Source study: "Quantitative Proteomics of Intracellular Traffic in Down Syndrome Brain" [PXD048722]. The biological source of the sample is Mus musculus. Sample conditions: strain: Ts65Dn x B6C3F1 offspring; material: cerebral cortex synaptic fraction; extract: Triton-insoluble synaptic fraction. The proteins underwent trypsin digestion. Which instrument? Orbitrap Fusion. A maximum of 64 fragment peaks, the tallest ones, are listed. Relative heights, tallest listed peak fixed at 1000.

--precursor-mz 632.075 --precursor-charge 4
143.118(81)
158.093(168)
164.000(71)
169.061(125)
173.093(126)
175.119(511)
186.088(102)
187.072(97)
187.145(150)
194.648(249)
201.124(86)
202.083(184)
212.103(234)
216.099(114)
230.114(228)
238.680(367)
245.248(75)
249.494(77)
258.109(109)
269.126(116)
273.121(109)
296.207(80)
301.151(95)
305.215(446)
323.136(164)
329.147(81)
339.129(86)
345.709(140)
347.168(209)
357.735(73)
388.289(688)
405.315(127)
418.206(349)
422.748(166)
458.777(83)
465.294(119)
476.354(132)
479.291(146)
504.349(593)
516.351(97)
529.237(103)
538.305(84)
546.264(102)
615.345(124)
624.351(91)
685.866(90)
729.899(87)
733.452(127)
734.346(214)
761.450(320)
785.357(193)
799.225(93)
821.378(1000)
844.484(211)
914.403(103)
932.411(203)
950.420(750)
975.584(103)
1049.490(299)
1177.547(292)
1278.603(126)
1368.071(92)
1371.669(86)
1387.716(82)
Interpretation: [TMTpro]-KAEGATLSNATGAVESTSQAGDR
Reliability: moderate
Other candidates: K[TMTpro]AEGATLSNATGAVESTSQAGDR (very low)
From protein: Protein kinase C and casein kinase substrate in neurons protein 1 (Pacsin1, Q61644)
Residues: 319-341
Species: Mus musculus
Observed mass: 2524.271 Da
Fragment matches, taking the likeliest candidate: 821.378 is y8; 950.420 is y9; 504.349 is b2; 175.119 is y1; 305.215 is tag ion; 418.206 is y4; 761.450 is b5; 1049.490 is y10; 1177.547 is y12; 212.103 is int. GAT-H2O; 230.114 is int. GAT; 734.346 is y7; 844.484 is b6-H2O; 347.168 is y3; 932.411 is y9-H2O; 202.083 is int. SN; 158.093 is y1-NH3; 422.748 is b6-H2O++; 479.291 is b7-H2O++; 345.709 is b4++; 476.354 is a2; 733.452 is a5; 405.315 is a1; 173.093 is int. AT; 1278.603 is y13; 169.061 is int. EG-H2O; 615.345 is b10-H2O++; 216.099 is int. SQ; 258.109 is int. AEG; 273.121 is y2-NH3; 975.584 is b7; 529.237 is y5-NH3; 546.264 is y5; 186.088 is int. NA; 187.072 is int. EG; 301.151 is int. ATGA; 624.351 is b10++; 729.899 is b13-H2O++; 201.124 is int. LS; 329.147 is int. AEGA